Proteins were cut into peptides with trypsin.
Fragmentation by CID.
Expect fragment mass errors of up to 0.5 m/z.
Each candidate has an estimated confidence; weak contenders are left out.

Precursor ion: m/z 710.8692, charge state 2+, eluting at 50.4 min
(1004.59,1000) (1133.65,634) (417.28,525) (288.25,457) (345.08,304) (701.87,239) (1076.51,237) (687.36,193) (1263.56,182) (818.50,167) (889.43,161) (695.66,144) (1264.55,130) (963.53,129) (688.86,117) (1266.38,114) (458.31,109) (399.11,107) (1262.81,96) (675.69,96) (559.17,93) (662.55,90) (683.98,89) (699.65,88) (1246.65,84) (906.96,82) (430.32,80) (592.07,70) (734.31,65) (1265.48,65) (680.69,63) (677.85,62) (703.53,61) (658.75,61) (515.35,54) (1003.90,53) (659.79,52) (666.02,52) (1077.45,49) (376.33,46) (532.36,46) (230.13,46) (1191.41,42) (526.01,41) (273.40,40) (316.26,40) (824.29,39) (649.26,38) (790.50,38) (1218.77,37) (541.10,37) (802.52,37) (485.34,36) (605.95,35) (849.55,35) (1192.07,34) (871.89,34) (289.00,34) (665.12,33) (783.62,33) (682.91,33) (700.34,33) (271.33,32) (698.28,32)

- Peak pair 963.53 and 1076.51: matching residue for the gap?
  A gap of 112.98 fits leucine or isoleucine (L/I), residue mass 113.08.

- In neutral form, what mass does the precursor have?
  (m/z − 1.00728) × 2 = 1419.724 Da.

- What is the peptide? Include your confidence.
    [TMT6plex]-DLTQMADELR | 99%

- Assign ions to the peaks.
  {"288.25": "y(2)", "417.28": "y(3)", "532.36": "y(4)", "734.31": "y(6)", "963.53": "y(8)", "1076.51": "y(9)", "345.08": "b(1)", "458.31": "b(2)", "559.17": "b(3)", "687.36": "b(4)", "818.50": "b(5)", "889.43": "b(6)", "1004.59": "b(7)", "1133.65": "b(8)", "1246.65": "b(9)", "271.33": "y(2)-NH3", "515.35": "y(4)-NH3", "430.32": "a(2)", "790.50": "a(5)", "701.87": "precursor-H2O++", "1077.45": "y(9) 13C"}

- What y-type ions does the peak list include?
  y2, y3, y4, y6, y8 and y9.

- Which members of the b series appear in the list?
  b1, b2, b3, b4, b5, b6, b7, b8 and b9.

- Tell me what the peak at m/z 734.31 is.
  The ion y(6) gives the peak at m/z 734.31; it corresponds to the last 6 residues (MADELR), charge 1+.

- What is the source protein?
  N-alpha-acetyltransferase 10 (NAA10, P41227, Homo sapiens), residues 150 to 159; number of other genes with the same peptide: 1.